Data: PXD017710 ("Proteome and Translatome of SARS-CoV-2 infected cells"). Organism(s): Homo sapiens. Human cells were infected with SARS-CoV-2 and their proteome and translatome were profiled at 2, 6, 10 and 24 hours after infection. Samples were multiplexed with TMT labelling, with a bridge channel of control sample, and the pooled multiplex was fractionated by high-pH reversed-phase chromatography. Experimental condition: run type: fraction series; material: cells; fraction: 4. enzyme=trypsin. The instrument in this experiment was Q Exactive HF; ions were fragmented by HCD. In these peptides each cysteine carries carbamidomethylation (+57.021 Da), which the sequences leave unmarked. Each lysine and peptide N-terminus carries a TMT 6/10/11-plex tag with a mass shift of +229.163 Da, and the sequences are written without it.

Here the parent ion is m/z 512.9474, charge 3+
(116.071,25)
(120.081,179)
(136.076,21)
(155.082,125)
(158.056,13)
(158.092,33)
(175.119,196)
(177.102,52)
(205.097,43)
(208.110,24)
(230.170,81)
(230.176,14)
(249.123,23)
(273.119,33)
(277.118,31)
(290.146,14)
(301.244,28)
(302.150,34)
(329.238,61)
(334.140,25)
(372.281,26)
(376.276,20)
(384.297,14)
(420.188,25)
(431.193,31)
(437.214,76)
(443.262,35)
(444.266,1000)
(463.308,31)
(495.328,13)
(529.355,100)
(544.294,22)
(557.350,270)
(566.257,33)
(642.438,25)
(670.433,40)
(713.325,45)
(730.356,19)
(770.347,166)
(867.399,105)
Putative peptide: VDIIPGFEFDR - very high, 99%
Chemical formula: C69[13C]4H110N15[15N]O20
Share of listed intensity explained: 91%
Backbone bonds with an ion: 10 of 10
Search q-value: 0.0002
Taxon: Homo sapiens
Annotation: 175.119 is y1 +R; 290.146 is y2 +D; 437.214 is y3 +F; 566.257 is y4 +E; 713.325 is y5 +F; 770.347 is y6 +G; 867.399 is y7 +P; 329.238 is b1 +V; 444.266 is b2 +D; 557.350 is b3 +I; 670.433 is b4 +I; 158.092 is y1-17; 273.119 is y2-17; 420.188 is y3-17; 301.244 is a1; 529.355 is a3; 642.438 is a4; 155.082 is int(PG); 177.102 is int(GF-28); 205.097 is int(GF); 249.123 is int(FE-28); 277.118 is int(FE); 302.150 is int(PGF); 334.140 is int(GFE); 431.193 is int(PGFE); 120.081 is immonium F; 230.170 is cleaved tag